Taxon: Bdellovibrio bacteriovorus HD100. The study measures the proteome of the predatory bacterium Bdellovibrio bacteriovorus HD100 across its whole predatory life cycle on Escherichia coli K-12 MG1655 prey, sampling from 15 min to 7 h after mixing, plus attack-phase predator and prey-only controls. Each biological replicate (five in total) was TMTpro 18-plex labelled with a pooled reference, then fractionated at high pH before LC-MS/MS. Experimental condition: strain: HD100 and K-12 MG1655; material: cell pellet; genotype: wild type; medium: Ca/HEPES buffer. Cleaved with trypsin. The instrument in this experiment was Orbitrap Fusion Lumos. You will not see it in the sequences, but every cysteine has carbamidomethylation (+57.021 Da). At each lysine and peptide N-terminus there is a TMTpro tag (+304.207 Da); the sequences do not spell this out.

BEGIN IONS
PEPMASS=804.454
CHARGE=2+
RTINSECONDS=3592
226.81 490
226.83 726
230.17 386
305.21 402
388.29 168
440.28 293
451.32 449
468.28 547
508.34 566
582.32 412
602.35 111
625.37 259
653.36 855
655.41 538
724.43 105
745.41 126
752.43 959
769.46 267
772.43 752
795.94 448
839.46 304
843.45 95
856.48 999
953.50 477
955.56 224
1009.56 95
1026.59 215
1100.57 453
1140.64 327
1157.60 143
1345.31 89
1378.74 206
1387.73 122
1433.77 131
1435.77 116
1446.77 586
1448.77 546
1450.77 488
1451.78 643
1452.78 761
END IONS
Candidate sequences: {"YNAVSNFGK": 0.99}
Theoretical neutral mass: 1606.8964 Da
Bond coverage: 8 of 8
From protein: CDP-diacylglycerol--glycerol-3-phosphate 3-phosphatidyltransferase (pgsA, Q6MLT8)
Location: 61-69
Observed mass: 1606.893 Da
Order taken from the database: none
Labelled peaks: 451.32 [y1]; 508.34 [y2]; 655.41 [y3]; 769.46 [y4]; 856.48 [y5]; 955.56 [y6]; 1026.59 [y7]; 1140.64 [y8]; 468.28 [b1]; 582.32 [b2]; 653.36 [b3]; 752.43 [b4]; 839.46 [b5]; 953.50 [b6]; 1100.57 [b7]; 1157.60 [b8]; 1009.56 [y7-17]; 440.28 [a1]; 625.37 [a3]; 724.43 [a4]; 795.94 [prec-17^2]; 305.21 [tag ion]